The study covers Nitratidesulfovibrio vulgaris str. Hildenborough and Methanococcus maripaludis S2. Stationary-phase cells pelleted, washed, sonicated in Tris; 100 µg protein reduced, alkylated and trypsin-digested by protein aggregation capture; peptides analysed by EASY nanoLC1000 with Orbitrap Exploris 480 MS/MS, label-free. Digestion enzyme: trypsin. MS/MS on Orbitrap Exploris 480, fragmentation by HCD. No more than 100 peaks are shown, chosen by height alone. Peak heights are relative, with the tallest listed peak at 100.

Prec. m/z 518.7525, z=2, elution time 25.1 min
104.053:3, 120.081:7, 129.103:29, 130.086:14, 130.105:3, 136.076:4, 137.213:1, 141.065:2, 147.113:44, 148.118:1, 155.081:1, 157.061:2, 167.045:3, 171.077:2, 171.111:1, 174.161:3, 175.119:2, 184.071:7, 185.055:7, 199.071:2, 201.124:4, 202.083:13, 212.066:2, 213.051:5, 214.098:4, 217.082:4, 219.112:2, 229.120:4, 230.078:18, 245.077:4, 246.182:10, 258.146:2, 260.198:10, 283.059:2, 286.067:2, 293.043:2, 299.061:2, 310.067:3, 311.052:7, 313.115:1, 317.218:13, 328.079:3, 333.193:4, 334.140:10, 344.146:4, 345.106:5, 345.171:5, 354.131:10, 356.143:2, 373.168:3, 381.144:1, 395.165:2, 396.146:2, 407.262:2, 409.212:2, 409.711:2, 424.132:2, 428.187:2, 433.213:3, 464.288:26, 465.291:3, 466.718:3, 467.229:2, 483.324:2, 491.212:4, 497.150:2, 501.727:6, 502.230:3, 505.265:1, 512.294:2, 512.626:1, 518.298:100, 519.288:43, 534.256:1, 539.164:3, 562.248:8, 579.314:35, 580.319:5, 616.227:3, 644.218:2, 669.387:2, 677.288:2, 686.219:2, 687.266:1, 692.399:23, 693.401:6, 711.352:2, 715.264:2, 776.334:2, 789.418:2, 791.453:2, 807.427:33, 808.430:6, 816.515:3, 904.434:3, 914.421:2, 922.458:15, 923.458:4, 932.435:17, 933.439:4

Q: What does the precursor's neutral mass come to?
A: 1035.490 Da = 2 × (m/z − 1.00728).

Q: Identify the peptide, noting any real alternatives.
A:
  NDDLDFAVK: 0.99

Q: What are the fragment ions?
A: y1 147.113; y5 579.314; y7 807.427; y1-H2O 129.103; y4 464.288; y6 692.399; b2 230.078; y8 922.458; y1-NH3 130.086; y3 317.218; a2 202.083; y2 246.182; int. DFA 334.140; Imm-F 120.081; y7 iso1 808.430; y6 iso1 693.401; b3 345.106; y5 iso1 580.319; b2-NH3 213.051; int. DL-CO 201.124; y8 iso1 923.458; int. DDL 344.146; int. DL 229.120; int. DLDF 491.212; b3-NH3 328.079; y1-H2O iso1 130.105; y4 iso1 465.291; y7-H2O 789.418; b2-H2O 212.066; int. FA 219.112; y1 iso1 148.118

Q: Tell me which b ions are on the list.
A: b2 and b3.

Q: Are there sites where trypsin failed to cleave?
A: No missed sites.